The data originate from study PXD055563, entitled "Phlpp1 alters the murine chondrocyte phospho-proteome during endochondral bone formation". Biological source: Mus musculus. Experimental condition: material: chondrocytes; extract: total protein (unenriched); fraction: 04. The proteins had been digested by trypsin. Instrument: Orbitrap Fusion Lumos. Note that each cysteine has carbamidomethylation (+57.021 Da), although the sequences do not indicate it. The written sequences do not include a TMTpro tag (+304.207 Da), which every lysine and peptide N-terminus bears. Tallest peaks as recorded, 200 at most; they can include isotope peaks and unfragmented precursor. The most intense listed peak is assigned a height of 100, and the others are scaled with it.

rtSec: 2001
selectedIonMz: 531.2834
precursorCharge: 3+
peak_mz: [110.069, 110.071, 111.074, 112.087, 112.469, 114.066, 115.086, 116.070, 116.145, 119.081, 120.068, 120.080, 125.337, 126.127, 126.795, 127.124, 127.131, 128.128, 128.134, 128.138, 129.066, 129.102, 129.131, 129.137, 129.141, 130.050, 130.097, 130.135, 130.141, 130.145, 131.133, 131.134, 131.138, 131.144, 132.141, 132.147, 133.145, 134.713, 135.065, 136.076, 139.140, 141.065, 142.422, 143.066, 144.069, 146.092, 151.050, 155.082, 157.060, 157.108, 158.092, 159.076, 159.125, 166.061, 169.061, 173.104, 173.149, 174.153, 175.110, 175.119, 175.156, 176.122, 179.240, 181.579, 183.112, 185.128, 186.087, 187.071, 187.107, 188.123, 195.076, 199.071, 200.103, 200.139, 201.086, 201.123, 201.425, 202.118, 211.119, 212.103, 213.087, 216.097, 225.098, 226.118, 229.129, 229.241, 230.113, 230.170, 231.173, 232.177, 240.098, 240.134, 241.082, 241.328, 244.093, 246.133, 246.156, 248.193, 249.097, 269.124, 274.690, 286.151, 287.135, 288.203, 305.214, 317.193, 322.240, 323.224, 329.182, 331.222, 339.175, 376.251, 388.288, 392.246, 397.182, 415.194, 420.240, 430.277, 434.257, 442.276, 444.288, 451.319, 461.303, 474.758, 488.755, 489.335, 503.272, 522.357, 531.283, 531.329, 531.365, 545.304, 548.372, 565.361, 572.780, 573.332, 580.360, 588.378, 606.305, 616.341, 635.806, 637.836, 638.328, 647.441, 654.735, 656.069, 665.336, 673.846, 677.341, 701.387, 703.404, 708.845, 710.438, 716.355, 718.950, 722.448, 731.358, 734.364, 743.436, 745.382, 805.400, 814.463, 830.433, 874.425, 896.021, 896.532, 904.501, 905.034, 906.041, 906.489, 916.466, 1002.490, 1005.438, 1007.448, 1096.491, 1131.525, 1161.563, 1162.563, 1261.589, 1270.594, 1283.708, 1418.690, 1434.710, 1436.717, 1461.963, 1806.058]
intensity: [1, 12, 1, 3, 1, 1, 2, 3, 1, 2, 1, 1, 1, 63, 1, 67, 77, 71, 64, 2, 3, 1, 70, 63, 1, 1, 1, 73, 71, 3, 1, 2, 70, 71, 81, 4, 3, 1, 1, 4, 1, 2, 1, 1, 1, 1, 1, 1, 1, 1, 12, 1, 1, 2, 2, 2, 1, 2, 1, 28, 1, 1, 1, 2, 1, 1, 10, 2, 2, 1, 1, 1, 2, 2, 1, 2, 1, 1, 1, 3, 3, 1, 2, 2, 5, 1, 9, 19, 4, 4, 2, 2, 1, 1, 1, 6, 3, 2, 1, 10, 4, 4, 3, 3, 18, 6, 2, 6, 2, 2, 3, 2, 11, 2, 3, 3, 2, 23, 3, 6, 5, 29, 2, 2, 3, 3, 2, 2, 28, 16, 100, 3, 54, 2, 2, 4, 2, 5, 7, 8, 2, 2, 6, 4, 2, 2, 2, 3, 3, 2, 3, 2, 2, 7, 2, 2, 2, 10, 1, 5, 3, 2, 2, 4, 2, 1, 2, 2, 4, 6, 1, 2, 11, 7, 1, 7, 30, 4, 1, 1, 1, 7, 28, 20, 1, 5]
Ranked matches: {"REQEEADIAAR": 0.99}
Mods: only the fixed ones; Monoisotopic mass: 1590.8286 Da; Share of listed intensity explained: 62%; Bonds covered: 10 of 10; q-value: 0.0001; From protein: Sorbin and SH3 domain-containing protein 1 (Sorbs1, Q62417); Protein positions: 1005-1015; Organism: Mus musculus; Measured neutral mass: 1590.828 Da
Annotated peaks:
132.141 → reporter ion
127.131 → reporter ion
130.135 → reporter ion
131.144 → reporter ion
128.128 → reporter ion
130.141 → reporter ion
131.138 → reporter ion
129.131 → reporter ion
127.124 → reporter ion
128.134 → reporter ion
126.127 → reporter ion
129.137 → reporter ion
175.119 → y1
531.283 → p+++
430.277 → y4
305.214 → cleaved tag
158.092 → y1-NH3
616.341 → y6
1131.525 → y10
317.193 → y3
638.328 → b8++
745.382 → y7
229.129 → y2-NH3
573.332 → b2-NH3
874.425 → y8
132.147 → reporter ion
545.304 → y5
133.145 → reporter ion
488.755 → b5++
673.846 → b9++
130.145 → reporter ion
246.156 → y2
112.087 → R-NH3 immonium
701.387 → b3-NH3
128.138 → reporter ion
665.336 → b9-NH3++
131.134 → reporter ion
830.433 → b4-NH3
572.780 → b7-H2O++
1002.490 → y9
129.141 → reporter ion
131.133 → reporter ion
176.122 → y1 13C
157.108 → y1-H2O